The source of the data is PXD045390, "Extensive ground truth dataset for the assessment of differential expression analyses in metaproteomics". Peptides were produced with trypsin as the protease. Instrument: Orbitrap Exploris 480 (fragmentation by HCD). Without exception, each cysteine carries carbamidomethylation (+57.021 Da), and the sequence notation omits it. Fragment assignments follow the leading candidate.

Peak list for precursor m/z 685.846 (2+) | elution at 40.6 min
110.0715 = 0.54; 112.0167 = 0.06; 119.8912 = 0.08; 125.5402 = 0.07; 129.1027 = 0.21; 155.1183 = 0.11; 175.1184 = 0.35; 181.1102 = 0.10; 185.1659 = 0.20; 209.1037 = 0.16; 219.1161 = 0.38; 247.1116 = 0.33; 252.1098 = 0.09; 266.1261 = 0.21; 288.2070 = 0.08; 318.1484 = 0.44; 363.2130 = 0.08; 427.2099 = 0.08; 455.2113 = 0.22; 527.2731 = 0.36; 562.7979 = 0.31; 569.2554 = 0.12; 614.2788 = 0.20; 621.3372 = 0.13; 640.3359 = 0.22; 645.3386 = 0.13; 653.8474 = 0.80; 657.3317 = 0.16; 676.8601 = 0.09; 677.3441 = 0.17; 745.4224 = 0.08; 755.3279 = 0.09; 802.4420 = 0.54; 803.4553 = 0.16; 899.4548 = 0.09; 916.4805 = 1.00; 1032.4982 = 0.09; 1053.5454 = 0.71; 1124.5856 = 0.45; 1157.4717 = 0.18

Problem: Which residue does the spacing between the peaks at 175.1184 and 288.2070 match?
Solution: A residue mass of 113.0841, that of leucine or isoleucine (L/I), matches the observed gap of 113.0886.

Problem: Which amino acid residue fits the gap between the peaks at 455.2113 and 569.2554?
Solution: Gap: 114.0441 | Match: asparagine (N) | Residue mass: 114.0429

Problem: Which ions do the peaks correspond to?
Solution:
175.1184 y(1) +R
288.2070 y(2) +L
745.4224 y(6)
802.4420 y(7) +G
916.4805 y(8) +N
1053.5454 y(9) +H
527.2731 y(9)++
1124.5856 y(10) +A
562.7979 y(10)++
247.1116 b(2) +M[+15.9949]V
318.1484 b(3) +A
455.2113 b(4) +H
569.2554 b(5) +N
755.3279 b(7) +GE
899.4548 y(8)-NH3
219.1161 a(2)
427.2099 a(4)
653.8474 precursor-CH4SO++
677.3441 precursor-NH3++
181.1102 AH-CO internal
209.1037 AH internal
252.1098 HN internal
110.0715 Imm-H

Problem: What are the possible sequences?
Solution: M[+15.9949]VAHNGEINTLR 99%